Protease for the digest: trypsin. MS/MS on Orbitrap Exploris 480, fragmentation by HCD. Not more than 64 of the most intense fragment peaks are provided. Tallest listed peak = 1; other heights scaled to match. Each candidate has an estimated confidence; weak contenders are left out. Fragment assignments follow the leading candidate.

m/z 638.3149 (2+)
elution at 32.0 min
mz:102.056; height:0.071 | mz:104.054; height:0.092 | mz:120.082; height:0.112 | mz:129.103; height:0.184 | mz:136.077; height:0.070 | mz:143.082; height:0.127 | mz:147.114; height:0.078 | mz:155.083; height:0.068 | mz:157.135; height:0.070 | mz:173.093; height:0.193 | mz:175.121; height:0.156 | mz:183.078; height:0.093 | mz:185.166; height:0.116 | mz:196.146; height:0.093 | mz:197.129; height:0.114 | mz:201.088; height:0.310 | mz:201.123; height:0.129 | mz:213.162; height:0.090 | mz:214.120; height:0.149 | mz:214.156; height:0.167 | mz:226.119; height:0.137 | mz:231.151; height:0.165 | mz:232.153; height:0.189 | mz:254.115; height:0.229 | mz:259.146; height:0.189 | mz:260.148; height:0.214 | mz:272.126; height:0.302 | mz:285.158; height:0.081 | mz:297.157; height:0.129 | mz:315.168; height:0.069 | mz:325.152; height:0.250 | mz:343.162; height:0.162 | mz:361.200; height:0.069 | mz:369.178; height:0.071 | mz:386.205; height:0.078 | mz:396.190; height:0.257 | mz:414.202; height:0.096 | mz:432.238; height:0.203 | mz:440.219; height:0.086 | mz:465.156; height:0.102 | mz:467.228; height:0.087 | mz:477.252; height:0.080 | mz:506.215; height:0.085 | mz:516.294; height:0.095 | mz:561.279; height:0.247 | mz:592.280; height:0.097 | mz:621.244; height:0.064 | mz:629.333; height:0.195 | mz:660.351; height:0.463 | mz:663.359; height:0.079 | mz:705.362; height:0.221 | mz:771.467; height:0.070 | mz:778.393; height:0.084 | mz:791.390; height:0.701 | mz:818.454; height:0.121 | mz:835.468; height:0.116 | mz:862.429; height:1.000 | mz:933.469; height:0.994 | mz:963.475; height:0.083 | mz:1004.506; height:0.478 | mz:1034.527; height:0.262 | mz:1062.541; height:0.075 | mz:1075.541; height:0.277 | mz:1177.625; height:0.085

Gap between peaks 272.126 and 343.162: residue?
The gap amounts to 71.036; the matching residue is alanine (A) at residue mass 71.037.

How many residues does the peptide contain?
Length: 12 residues.

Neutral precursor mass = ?
It comes to 1274.615 Da, via (m/z − 1.00728) × 2.

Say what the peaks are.
y1: 175.121
y2: 361.200
y3: 432.238
y4: 561.279
y5: 660.351
y6: 791.390
y7: 862.429
y8: 933.469
y9: 1004.506
y10: 1075.541
b2: 201.088
b3: 272.126
b4: 343.162
b5: 414.202
b2-H2O: 183.078
b3-H2O: 254.115
b4-H2O: 325.152
b5-H2O: 396.190
a1: 102.056
a2: 173.093
a4: 315.168
a5: 386.205
internal AA: 143.082
internal AAA: 214.120
internal AAAA: 285.158
imm(M): 104.054

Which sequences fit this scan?
EAAAAAMVEAWR
Confidence: 0.99
Probable co-eluting peptide: QITDLLDAAGMK, charge 2, m/z 638.34; its peaks: y1 147.114, y5 477.252, y6 592.280, y7 705.362, y8 818.454, y10 1034.527